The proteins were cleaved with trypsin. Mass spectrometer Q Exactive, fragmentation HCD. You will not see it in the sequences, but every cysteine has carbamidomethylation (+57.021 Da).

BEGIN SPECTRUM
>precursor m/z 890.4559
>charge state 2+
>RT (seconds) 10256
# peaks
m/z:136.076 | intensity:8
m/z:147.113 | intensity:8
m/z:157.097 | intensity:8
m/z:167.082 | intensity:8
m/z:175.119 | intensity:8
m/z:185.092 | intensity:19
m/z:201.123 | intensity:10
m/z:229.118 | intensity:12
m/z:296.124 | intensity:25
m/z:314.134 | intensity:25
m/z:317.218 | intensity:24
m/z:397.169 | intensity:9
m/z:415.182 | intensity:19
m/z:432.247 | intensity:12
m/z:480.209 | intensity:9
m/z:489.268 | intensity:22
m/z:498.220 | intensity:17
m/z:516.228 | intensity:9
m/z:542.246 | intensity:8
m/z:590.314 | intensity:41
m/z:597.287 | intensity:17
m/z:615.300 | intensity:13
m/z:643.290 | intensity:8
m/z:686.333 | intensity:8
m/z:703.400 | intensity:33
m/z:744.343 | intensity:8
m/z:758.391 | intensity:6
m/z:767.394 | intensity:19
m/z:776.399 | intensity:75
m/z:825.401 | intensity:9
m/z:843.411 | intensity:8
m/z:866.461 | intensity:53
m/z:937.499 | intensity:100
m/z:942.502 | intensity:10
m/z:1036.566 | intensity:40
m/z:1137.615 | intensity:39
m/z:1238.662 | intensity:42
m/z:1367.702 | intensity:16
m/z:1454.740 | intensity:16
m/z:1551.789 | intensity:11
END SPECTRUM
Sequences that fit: {"IDPSETTVAYITGN[Deamidated]GLK": 0.99}
PTMs: deamidation on N14 | Error: +1.9 ppm | Share of listed intensity explained: 90% | Measured neutral mass: 1778.897 Da
Identified fragments:
y9: 937.499
y15^2: 776.399
y8: 866.461
y12: 1238.662
y6: 590.314
y10: 1036.566
y11: 1137.615
y7: 703.400
int(PSE): 314.134
int(PSE-H2O): 296.124
y3: 317.218
y5: 489.268
int(PS): 185.092
y15-H2O^2: 767.394
int(PSET): 415.182
y13: 1367.702
y14: 1454.740
a6: 615.300
y4: 432.247
b2: 229.118
y15: 1551.789
a2: 201.123
b8-H2O: 825.401
int(PSETT): 516.228
b5: 542.246
y1: 147.113
b6: 643.290
int(PS-CO): 157.097
b7: 744.343
int(PS-H2O): 167.082
b8: 843.411
immonium Y: 136.076